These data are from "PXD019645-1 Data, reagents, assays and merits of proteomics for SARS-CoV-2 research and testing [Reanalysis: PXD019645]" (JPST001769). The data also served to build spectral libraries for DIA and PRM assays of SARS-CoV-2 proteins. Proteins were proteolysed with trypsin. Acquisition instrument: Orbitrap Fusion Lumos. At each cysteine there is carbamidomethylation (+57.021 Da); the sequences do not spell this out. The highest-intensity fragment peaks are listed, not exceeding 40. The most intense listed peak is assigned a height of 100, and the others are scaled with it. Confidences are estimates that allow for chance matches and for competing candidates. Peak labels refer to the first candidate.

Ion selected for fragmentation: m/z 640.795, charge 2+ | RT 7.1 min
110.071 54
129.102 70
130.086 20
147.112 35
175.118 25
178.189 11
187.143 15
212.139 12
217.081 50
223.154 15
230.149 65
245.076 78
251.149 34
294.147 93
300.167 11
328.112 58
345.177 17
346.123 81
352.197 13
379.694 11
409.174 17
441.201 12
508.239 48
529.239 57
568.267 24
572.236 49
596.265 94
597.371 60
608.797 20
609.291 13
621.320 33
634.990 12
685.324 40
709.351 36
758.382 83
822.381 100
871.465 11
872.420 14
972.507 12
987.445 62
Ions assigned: {"147.11": "y1 +K", "294.15": "y2 +M[Oxidation]", "409.17": "y3 +D", "572.24": "y4 +Y", "685.32": "y5 +I", "822.38": "y6 +H", "245.08": "b2 +DE", "346.12": "b3 +T", "596.27": "b5 +IH", "709.35": "b6 +I", "872.42": "b7 +Y", "987.45": "b8 +D", "129.10": "y1-H2O", "130.09": "y1-NH3", "230.15": "y2-CH4SO", "345.18": "y3-CH4SO", "508.24": "y4-CH4SO", "621.32": "y5-CH4SO", "758.38": "y6-CH4SO", "871.47": "y7-CH4SO", "972.51": "y8-CH4SO", "328.11": "b3-H2O", "441.20": "b4-H2O", "217.08": "a2", "568.27": "a5", "608.80": "precursor-CH4SO++", "223.15": "int IH-CO", "251.15": "int IH", "352.20": "int TIH", "529.24": "int HIYD", "110.07": "imm. H"}
Possible sequences: {"DETIHIYDM[Oxidation]K": 0.99}
Monoisotopic mass: 1279.5755 Da | Share of listed intensity explained: 89% | Cleavages seen: 8 of 9 | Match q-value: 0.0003 | Observed mass: 1279.575 Da | Stretches of unproven order: D1-E2